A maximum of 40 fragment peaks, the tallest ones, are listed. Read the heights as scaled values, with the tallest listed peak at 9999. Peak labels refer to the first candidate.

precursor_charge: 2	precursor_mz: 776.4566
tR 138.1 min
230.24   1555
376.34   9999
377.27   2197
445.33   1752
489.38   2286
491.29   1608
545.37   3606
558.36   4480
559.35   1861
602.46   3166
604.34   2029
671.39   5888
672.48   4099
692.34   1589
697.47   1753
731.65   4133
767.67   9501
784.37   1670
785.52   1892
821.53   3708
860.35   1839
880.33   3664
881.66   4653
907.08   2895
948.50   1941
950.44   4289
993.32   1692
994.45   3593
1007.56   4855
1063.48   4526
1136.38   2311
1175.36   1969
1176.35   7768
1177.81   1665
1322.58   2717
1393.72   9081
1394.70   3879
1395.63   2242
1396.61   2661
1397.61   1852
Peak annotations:
376.34  y1
489.38  y2
731.65  y4
860.35  y5
604.34  y8 2+
692.34  b4
821.53  b5
1063.48  b7
767.67  precursor-H2O 2+
377.27  y1 M+1
Peptide: (tmt)-DFLSELELK(tmt)
Estimated probability: 0.85
Other possibilities: (tmt)-DFLSEELLK(tmt) [0.10]
The peaks leave doubt about the order of one residue pair.
Chemical formula: C66[13C]8H120N12[15N]2O21 | Monoisotopic mass: 1550.8962 Da | Mass error: +1.6 ppm | Bond coverage: 5 of 8 | From protein: Protein FAM83G (FAM83G, A6ND36) | Organism: Homo sapiens | Stretches of unproven order: F2-S4, L6-E7

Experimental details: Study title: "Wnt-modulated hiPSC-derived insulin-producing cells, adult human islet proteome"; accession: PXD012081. The analysed material came from Homo sapiens. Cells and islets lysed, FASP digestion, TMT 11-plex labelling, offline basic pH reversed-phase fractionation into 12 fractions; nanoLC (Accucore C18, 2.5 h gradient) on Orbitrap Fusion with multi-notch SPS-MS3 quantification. Recorded for this sample: run type: fraction series; material: hiPSC-derived pancreatic endocrine cells and adult pancreatic islets (mixed in TMT pool); extract: basic pH reversed-phase peptide fraction. Cleavage enzyme: trypsin. The peptide ions were fragmented by CID; the mass spectrometer was Orbitrap Fusion. Expect fragment mass errors of up to 0.5 m/z.